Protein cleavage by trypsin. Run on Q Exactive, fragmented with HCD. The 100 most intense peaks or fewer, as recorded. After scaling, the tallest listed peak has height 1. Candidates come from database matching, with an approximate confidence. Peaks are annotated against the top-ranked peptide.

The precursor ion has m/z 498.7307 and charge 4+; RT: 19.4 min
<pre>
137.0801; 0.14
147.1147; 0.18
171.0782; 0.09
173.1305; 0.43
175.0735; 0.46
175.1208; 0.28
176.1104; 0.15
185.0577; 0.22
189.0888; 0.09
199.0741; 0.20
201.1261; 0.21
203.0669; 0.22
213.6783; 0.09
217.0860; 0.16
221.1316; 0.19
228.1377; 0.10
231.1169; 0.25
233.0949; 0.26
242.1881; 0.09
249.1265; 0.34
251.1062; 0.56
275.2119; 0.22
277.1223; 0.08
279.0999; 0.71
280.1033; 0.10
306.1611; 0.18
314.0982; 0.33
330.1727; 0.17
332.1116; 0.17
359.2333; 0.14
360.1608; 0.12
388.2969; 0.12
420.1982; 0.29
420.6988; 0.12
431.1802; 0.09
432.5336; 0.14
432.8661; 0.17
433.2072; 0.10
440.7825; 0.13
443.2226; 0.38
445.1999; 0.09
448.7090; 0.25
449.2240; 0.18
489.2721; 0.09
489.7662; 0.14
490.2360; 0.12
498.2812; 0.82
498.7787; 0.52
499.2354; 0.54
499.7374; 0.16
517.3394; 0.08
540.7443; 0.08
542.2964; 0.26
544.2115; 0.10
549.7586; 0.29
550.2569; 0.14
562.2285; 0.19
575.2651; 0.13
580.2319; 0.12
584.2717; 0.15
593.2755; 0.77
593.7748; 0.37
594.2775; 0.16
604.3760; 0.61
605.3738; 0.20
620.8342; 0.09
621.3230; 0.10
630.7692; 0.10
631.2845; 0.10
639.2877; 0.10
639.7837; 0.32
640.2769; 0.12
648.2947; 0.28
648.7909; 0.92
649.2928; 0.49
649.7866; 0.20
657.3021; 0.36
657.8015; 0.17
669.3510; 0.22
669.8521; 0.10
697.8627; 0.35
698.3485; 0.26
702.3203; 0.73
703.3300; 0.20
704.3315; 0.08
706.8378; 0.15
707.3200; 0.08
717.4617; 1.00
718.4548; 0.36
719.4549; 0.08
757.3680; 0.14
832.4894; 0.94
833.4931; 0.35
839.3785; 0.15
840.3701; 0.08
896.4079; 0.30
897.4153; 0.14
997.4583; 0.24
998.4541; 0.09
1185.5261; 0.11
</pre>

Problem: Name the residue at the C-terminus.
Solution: The residue is arginine (R).

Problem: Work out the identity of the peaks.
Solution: 175.1208 -> y1, 306.1611 -> y2, 443.2226 -> y3, 542.2964 -> y4, 702.3203 -> y5, 839.3785 -> y6, 420.1982 -> y6 2+, 896.4079 -> y7, 448.7090 -> y7 2+, 997.4583 -> y8, 549.7586 -> y9 2+, 1185.5261 -> y10, 593.2755 -> y10 2+, 657.3021 -> y11 2+, 706.8378 -> y12 2+, 757.3680 -> y13 2+, 203.0669 -> b2, 332.1116 -> b3, 580.2319 -> b5, 490.2360 -> y8-H2O 2+, 540.7443 -> y9-H2O 2+, 584.2717 -> y10-H2O 2+, 648.2947 -> y11-H2O 2+, 648.7909 -> y11-NH3 2+, 185.0577 -> b2-H2O, 314.0982 -> b3-H2O, 562.2285 -> b5-H2O, 175.0735 -> a2, 420.6988 -> y6 2+ M+1, 550.2569 -> y9 2+ M+1, 593.7748 -> y10 2+ M+1, 594.2775 -> y10 2+ M+2, 649.2928 -> y11-NH3 2+ M+1, 657.8015 -> y11 2+ M+1, 703.3300 -> y5 M+1, 704.3315 -> y5 M+2, 897.4153 -> y7 M+1, 998.4541 -> y8 M+1

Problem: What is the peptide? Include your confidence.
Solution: DSEFTVQSTTGHC[+57.0215]VHMR
How sure: 0.99

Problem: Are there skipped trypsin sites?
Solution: There are none.

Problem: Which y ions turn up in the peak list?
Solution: y1, y2, y3, y4, y5, y6, y7, y8, y9, y10, y11, y12 and y13.

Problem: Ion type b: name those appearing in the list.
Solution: b2, b3 and b5.